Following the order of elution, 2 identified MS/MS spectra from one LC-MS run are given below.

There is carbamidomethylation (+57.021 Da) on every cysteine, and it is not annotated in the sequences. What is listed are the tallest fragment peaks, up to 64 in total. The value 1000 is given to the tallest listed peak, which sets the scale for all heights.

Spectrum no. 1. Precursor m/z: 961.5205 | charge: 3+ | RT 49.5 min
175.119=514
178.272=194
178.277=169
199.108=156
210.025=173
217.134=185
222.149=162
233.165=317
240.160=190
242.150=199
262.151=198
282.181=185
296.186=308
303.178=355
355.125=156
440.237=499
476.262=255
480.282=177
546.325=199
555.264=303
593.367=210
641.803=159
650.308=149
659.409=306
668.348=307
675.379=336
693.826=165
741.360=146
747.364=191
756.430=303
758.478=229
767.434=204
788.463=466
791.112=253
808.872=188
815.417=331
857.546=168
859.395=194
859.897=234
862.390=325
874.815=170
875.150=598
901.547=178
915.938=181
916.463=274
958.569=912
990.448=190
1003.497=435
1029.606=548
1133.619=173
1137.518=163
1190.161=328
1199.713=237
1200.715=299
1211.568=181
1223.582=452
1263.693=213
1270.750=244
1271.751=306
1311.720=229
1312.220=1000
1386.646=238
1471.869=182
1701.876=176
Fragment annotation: {"175.119": "y1 +R", "675.379": "y6", "788.463": "y7 +I", "901.547": "y8 +I", "958.569": "y9 +G", "1029.606": "y10 +A", "1199.713": "y11 +K(ac)", "1270.750": "y12 +A", "282.181": "b3-H2O", "242.150": "internal-AGI", "1200.715": "y11+i", "1271.751": "y12+i"}
Candidates, best first:
- SVLHEVM(ox)EQQTISIAK(ac)AGIITTLNAR picked at isotope +1 - 85%
From protein: DNA replication licensing factor MCM4 (MCM4, P30665) | Protein's organism: Saccharomyces cerevisiae | Precursor neutral mass: 2881.540 Da (M+1 peak)

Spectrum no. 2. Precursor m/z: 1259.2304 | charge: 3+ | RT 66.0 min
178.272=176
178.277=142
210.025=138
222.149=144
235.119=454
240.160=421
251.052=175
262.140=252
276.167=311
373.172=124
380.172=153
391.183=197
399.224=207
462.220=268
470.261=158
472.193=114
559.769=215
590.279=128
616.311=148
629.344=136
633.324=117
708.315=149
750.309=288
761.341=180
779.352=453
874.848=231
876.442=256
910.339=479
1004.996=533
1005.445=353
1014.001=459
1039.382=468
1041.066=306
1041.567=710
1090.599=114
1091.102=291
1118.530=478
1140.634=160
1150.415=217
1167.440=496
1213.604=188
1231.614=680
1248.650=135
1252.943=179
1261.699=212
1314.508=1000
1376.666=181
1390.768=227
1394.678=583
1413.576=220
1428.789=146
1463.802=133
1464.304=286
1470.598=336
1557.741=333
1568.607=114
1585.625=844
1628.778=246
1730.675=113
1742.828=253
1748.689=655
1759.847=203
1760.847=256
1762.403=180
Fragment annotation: {"262.140": "y2 +DK", "391.183": "y3 +E", "462.220": "y4 +A", "590.279": "y5 +Q", "750.309": "y6 +C", "910.339": "y7 +C", "1039.382": "y8 +E", "1167.440": "y9 +Q", "1314.508": "y10 +F", "1413.576": "y11 +V", "1470.598": "y12 +G", "1585.625": "y13 +N(deam)", "1748.689": "y14 +Y", "874.848": "y14(2+)", "373.172": "y3-H2O", "1150.415": "y9-NH3", "1568.607": "y13-NH3", "1730.675": "y14-H2O"}
Candidates, best first:
- R(cit)HPYFYAPELLYYANKYN(deam)GVFQECCQAEDK - 90%
Mass error: -1.7 ppm | From protein: Albumin (ALB, P02769) | Protein's organism: Bos taurus | Precursor neutral mass: 3774.669 Da

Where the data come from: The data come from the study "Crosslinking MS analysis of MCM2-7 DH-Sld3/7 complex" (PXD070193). The sample is from Saccharomyces cerevisiae. Crosslinking mass spectrometry was used to check the 3D organisation of the phosphorylated MCM2-7 double hexamer bound to Sld3-Sld7, especially the flexible Sld3/7 regions, in support of cryo-EM models. A single BS3-crosslinked preparation was digested and fractionated by size exclusion chromatography, and each fraction was analysed by LC-MS/MS, with some fractions injected twice. Sample details: run type: fraction series; material: purified MCM2-7 double hexamer-Sld3/Sld7 protein complex; treatment: BS3 crosslinking; dose: 5 mM BS3; extract: tryptic peptides, size exclusion enriched crosslinked peptides; fraction: SEC fraction 6. Proteolytic enzyme: trypsin. These spectra were measured on Orbitrap Fusion Lumos.